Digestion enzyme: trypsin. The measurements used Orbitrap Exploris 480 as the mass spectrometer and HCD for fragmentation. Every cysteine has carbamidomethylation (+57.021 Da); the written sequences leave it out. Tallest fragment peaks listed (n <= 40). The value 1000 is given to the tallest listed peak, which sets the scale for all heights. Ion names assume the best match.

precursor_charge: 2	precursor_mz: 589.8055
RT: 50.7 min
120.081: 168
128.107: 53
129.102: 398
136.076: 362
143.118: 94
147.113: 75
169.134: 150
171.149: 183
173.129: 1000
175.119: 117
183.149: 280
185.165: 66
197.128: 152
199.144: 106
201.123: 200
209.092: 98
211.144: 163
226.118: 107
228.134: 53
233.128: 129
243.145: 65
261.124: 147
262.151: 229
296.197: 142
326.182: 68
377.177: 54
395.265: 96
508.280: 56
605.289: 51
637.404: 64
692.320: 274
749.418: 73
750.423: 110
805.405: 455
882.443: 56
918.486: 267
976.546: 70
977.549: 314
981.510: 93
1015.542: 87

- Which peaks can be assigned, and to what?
  136.076: immonium Y, 175.119: y(1), 233.128: a(2), 261.124: b(2), 262.151: y(2), 377.177: y(3), 508.280: y(9)²⁺, 605.289: y(5), 692.320: y(6), 805.405: y(7), 918.486: y(8), 1015.542: y(9)

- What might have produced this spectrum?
  YPILSLDDSR
Conf.: very strong, 99%

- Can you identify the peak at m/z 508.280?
  The peak at m/z 508.280 comes from y(9)²⁺, that is, the last 9 residues (PILSLDDSR), charge 2+.

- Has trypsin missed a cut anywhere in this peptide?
  Missed sites: 0.

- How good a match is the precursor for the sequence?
  The mass error is -1.2 ppm, as the calculated m/z is 589.8062.

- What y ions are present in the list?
  y1, y2, y3, y5, y6, y7, y8 and y9.